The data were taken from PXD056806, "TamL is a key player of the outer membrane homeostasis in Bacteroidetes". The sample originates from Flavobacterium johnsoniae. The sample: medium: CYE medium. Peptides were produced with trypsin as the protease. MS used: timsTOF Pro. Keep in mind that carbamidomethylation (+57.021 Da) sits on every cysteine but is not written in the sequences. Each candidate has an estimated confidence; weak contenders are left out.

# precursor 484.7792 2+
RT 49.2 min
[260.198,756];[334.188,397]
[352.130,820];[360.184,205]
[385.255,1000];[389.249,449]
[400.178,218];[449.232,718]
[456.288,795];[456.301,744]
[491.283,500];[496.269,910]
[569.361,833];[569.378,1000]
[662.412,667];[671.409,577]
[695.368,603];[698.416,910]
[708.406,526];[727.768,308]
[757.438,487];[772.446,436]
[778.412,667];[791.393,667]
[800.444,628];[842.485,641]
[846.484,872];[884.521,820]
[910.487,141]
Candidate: GNVEIALPR
Probability correct: 99%
Mods: none; Molecular formula: C42H73N13O13; Precursor mass error: -1.3 ppm; Explained intensity: 21%; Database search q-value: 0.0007
Annotated peaks: y3 (385.255); y4 (456.288); y5 (569.378); y6 (698.416); b4 (400.178)